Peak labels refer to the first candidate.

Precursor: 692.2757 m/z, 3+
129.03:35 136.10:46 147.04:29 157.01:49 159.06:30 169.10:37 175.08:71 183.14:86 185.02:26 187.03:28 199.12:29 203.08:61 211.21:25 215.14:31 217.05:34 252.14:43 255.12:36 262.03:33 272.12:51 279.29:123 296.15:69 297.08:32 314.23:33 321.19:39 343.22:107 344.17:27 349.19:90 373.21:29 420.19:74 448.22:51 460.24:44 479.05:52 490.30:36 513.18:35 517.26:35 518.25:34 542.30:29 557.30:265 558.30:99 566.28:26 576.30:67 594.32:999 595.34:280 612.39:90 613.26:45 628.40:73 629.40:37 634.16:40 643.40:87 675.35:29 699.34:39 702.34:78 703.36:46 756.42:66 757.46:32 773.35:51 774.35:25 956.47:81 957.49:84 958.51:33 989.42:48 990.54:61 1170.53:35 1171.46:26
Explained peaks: 185.02 b2-H2O, 203.08 b2, 255.12 y2-NH3, 272.12 y2, 279.29 y5²⁺, 373.21 y3, 460.24 y4, 542.30 y11-H3PO4²⁺, 557.30 y5, 558.30 y5 13C, 628.40 y6, 629.40 y6 13C, 675.35 b14-H3PO4²⁺, 756.42 y8, 757.46 y8 13C, 1170.53 y12-H3PO4, 1171.46 y12-H3PO4 13C
Best candidate: SDVDSSSESES[+79.9663]EGAAPSTPR, weak; alternatively SDVDS[+79.9663]SSESESEGAAPSTPR, very weak; alternatively SDVDSSSES[+79.9663]ESEGAAPSTPR, very weak; alternatively SDVDSSS[+79.9663]ESESEGAAPSTPR, very weak
The site of the modification is ambiguous.
Measured neutral mass: 2073.805 Da

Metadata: Material from Mus musculus was analysed. Measurements were performed with Orbitrap Fusion Lumos as the instrument. Expect fragment mass errors of up to 0.5 m/z.